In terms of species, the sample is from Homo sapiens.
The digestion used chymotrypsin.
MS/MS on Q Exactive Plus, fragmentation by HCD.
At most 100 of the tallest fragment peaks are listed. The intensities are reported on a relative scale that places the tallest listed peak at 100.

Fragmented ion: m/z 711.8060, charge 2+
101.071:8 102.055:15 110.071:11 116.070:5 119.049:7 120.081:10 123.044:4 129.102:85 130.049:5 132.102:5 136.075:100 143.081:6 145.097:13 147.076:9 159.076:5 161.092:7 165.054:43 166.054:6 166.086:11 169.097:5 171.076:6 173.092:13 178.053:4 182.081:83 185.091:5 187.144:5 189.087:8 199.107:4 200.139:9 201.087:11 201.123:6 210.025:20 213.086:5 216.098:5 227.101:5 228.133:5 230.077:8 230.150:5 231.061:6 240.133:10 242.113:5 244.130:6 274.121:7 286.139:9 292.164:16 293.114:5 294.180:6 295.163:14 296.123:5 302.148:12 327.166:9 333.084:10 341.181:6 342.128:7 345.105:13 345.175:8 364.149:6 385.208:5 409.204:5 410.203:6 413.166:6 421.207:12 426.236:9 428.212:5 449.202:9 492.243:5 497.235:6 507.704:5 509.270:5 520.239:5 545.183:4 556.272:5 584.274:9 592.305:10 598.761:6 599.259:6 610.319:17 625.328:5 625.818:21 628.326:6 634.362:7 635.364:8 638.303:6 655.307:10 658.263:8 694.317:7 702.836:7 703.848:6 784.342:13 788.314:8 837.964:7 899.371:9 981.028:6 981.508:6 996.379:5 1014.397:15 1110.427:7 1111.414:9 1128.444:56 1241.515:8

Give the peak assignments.
136.08 -> imm Y; 182.08 -> y1; 1128.44 -> b9; 292.16 -> b2; 102.06 -> imm E; 1014.40 -> b8; 295.16 -> y2; 784.34 -> b6; 345.11 -> int DDN; 421.21 -> b3; 655.31 -> b5; 584.27 -> b4; 1111.41 -> b9-NH3; 899.37 -> b7; 1241.52 -> b10; 1110.43 -> b9-H2O; 364.15 -> int EYA; 492.24 -> int KEYA; 507.70 -> b8++; 556.27 -> a4; 996.38 -> b8-H2O; 409.20 -> y3

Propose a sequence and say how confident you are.
1. YKEYAEDDNIY: high, 99%

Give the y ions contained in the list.
y1, y2 and y3.

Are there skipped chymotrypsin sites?
It contains 2, located after Y1 and Y4.

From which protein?
Ubiquitin thioesterase OTUB1 (OTUB1, Q96FW1), residues 58 to 68.